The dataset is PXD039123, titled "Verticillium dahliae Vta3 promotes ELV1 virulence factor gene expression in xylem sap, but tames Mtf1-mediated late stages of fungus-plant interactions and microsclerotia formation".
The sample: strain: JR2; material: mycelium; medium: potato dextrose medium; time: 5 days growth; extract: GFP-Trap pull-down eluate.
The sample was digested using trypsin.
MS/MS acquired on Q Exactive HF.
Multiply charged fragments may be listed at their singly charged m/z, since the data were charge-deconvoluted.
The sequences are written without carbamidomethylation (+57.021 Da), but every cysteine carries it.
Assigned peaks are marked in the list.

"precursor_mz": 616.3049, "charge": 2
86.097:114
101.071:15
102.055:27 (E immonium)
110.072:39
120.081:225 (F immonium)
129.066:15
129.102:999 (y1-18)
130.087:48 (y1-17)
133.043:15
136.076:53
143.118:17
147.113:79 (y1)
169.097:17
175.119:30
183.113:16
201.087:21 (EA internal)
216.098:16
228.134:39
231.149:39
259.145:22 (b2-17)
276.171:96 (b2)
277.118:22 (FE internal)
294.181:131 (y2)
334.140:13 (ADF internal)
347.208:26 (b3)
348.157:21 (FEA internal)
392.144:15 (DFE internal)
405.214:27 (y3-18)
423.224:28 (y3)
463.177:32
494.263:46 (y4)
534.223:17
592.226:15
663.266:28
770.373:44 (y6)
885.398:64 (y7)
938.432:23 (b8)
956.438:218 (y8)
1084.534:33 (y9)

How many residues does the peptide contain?
The peptide is 10 residues long.

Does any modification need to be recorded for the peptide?
No, none to report.

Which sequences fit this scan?
FKADFEAEFK (confidence 99%)

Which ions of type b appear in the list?
b2, b3 and b8.

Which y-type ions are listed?
y1, y2, y3, y4, y6, y7, y8 and y9.

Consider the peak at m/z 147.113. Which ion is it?
mz=147.113; ion=y1; description=the last residue (K), charge 1+

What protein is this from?
Glucan 1,3-beta-glucosidase (VDGE_09510, A0A444RKP5), residues 37 to 46 (shared; other genes: 1).